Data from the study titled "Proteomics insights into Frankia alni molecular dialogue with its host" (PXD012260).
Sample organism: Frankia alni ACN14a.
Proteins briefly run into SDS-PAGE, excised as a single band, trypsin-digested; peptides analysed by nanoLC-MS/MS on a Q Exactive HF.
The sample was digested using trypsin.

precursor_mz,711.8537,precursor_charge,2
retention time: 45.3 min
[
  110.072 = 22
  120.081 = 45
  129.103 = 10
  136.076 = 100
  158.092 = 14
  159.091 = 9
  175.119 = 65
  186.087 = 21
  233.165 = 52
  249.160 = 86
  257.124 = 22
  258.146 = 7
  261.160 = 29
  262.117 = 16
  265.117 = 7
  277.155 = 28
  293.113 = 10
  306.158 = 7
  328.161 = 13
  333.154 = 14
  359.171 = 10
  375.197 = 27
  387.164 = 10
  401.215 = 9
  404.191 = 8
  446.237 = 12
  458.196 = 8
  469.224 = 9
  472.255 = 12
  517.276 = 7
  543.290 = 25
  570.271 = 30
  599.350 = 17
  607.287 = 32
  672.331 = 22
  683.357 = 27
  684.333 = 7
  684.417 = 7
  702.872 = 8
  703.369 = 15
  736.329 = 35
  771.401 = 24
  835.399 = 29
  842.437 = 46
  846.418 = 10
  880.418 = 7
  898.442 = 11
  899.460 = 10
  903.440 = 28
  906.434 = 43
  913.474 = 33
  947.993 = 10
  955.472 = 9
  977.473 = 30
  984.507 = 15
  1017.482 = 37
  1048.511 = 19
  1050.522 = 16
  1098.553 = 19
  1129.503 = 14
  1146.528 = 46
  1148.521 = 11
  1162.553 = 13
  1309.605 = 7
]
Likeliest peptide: LFNAAAVEGIM(+15.99)DR
Posterior probability: 0.99
Formula: C61H99N17O20S
Monoisotopic mass: 1421.6973 Da
Share of listed intensity explained: 48%
From protein: Protein translocase subunit SecA (secA, Q0RR55)
Location: 592-604
Order taken from the database: L1-F2, G9-D12
Matched peaks: y1 (175.119), y5 (607.287), y6 (736.329), y7 (835.399), y8 (906.434), y9 (977.473), y10 (1048.511), y11 (1162.553), b2 (261.160), b4 (446.237), b5 (517.276), y1-17 (158.092), y5-64 (543.290), y6-64 (672.331), y7-64 (771.401), y8-64 (842.437), y9-64 (913.474), y10-64 (984.507), y11-64 (1098.553), a2 (233.165), int. NAA (257.124), int. NAAA (328.161), int. FNA (333.154), int. FNAA (404.191), imm F (120.081)
Likely interfering peptide: LYENGYITYMR, 2+, precursor 711.84. Ions: b2 (277.155), y2 (306.158), y3 (469.224), y4 (570.271), y5 (683.357), y6 (846.418), y7 (903.440), y8 (1017.482), y9 (1146.528)